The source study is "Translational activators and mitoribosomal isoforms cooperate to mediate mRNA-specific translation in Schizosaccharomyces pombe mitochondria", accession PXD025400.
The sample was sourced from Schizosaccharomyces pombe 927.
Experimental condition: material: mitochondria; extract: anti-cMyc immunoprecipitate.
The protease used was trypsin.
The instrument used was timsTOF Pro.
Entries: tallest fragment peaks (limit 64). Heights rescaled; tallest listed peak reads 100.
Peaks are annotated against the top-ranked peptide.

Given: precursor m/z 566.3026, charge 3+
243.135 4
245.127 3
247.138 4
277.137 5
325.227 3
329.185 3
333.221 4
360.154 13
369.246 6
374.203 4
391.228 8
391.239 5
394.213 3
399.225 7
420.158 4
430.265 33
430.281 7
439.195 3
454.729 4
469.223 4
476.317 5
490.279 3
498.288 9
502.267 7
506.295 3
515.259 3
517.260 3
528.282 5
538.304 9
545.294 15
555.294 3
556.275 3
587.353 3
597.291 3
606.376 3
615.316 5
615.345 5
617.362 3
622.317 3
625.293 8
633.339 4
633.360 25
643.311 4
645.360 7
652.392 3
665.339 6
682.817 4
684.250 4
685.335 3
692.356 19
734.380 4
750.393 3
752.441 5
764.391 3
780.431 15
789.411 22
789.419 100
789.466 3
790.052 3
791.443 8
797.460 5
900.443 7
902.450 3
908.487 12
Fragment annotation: y_4 at 430.265, y_5 +D at 545.294, y_6 +F at 692.356, y_7 +P at 789.411, y_10²⁺ +EFQ at 597.291, b_3 +YKV at 391.239, b_5 +IE at 633.360, b_6 +F at 780.431, b_7 +Q at 908.487, y_8-NH3 at 900.443, b_3-NH3 at 374.203, b_5-H2O at 615.345, internal PFD at 360.154, internal PFDPV at 556.275, internal PFDPVS at 643.311
Match: YKVIEFQPFDPVSK 99%
PTMs: none | Molecular formula: C82H121N17O22 | Calculated monoisotopic mass: 1695.8872 Da | Precursor mass error: -0.7 ppm | Organism: Schizosaccharomyces pombe